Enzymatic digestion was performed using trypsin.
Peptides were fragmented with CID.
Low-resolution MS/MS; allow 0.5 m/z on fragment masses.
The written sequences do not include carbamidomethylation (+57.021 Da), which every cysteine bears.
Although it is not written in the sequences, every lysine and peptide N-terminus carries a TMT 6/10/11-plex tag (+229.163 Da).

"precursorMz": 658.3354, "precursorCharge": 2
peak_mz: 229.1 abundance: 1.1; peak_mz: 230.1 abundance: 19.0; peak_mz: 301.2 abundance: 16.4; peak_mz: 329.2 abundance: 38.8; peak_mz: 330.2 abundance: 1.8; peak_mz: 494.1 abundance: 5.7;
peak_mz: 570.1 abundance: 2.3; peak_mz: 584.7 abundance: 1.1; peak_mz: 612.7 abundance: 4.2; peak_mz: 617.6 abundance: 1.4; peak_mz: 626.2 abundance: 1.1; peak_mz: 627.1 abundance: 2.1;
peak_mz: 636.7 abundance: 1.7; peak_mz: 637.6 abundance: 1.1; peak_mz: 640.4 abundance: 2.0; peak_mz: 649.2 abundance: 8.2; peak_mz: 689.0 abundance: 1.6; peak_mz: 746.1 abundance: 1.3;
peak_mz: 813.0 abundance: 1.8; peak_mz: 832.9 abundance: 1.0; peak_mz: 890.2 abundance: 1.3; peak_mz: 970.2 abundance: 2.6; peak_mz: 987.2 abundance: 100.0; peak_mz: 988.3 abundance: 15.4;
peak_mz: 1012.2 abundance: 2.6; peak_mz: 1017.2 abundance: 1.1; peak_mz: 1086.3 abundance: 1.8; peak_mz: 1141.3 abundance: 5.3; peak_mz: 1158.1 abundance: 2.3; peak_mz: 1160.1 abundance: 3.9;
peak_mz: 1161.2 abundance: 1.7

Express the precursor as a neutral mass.
The m/z less the proton mass (1.00728), all multiplied by 2, is 1314.656 Da.

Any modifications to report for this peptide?
No, nothing to report.

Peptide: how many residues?
Peptide length = 11 residues.

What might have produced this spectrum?
  VPGSGPCGAER: very high

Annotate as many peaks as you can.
[(987.2, "y10"), (494.1, "y10^2+"), (329.2, "b1"), (570.1, "b4"), (627.1, "b5"), (1012.2, "b9"), (1141.3, "b10"), (970.2, "y10-NH3"), (301.2, "a1"), (649.2, "parent-H2O^2+"), (988.3, "y10 isotope")]

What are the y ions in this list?
y10.